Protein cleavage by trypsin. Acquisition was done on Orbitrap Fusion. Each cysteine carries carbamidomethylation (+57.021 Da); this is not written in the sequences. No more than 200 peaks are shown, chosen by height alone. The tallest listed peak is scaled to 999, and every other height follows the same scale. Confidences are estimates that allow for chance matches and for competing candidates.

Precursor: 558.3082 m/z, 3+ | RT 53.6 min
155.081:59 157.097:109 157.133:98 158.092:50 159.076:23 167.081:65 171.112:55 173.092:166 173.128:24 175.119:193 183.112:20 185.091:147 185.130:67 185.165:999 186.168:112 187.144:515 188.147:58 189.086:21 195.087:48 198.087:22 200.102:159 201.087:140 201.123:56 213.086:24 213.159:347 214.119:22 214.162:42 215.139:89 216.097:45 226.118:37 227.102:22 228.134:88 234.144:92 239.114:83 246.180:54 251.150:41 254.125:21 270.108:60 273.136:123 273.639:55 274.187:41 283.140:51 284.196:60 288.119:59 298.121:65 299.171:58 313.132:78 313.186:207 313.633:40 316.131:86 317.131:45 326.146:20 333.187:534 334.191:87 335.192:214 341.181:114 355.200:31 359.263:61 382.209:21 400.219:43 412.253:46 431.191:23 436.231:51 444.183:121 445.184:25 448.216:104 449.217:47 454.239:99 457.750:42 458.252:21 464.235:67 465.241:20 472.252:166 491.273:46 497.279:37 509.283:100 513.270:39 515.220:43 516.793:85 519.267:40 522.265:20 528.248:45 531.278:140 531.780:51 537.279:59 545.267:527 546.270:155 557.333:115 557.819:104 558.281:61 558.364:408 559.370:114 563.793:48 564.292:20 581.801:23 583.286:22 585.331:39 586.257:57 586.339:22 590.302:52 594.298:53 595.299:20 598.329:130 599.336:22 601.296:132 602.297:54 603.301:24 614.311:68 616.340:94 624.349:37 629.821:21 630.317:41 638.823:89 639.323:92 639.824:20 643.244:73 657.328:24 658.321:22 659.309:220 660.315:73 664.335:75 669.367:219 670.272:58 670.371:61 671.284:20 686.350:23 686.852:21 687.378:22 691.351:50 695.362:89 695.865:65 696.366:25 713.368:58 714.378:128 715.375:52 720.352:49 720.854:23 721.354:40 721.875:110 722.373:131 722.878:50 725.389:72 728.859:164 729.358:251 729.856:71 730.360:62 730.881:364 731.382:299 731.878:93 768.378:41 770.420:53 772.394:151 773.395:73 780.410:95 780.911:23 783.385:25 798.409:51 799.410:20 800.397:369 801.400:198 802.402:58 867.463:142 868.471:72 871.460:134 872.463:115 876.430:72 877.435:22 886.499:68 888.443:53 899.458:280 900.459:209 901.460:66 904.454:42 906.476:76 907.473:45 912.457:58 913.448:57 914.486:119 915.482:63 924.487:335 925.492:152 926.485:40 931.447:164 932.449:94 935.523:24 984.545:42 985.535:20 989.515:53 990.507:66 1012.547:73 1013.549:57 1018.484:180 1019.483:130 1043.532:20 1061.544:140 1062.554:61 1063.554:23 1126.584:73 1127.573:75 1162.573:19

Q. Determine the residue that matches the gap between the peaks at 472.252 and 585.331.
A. The step is 113.079; leucine or isoleucine (L/I) has residue mass 113.084 and matches it.

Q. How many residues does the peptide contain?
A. Number of residues: 16.

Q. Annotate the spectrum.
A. y2 at 234.14, y3 at 335.19, y4 at 472.25, y5 at 585.33, y7 at 770.42, y8 at 867.46, y9 at 924.49, y10 at 1061.54, y10^2+ at 531.28, y11^2+ at 581.80, y12^2+ at 638.82, y13^2+ at 695.36, y14^2+ at 730.88, y15^2+ at 780.41, b2 at 213.16, b3 at 284.20, y4-18 at 454.24, y9-18 at 906.48, y10-18 at 1043.53, y10-18^2+ at 522.27, y12-18^2+ at 629.82, y14-18^2+ at 721.88, y14-17^2+ at 722.37, a2 at 185.17, PGQ internal at 283.14, ALN internal at 299.17, HTS internal at 326.15, ALNT internal at 400.22, GQIH internal at 436.23, a2 isotope at 186.17, b2 isotope at 214.16, y10^2+ isotope at 531.78, y5 isotope at 586.34, y12^2+ isotope at 639.32, y12^2+ 2nd isotope at 639.82, y13^2+ isotope at 695.87, y13^2+ 2nd isotope at 696.37, y14-17^2+ isotope at 722.88, y14^2+ isotope at 731.38, y14^2+ 2nd isotope at 731.88, y15^2+ isotope at 780.91, y8 isotope at 868.47, y9-18 isotope at 907.47, y9 isotope at 925.49, y10 isotope at 1062.55, y10 2nd isotope at 1063.55

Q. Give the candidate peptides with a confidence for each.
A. LVALNTHGPGQIHTSK
Confidence: high
Probable second peptide in the scan: TIENRDAVLNPDGTR/3 at m/z 557.62, with y1 at 175.12, b2 at 215.14, y3 at 333.19, y4 at 448.22, y5 at 545.27, y6 at 659.31, y7 at 772.39, y8 at 871.46, b8 at 899.46, b10 at 1126.58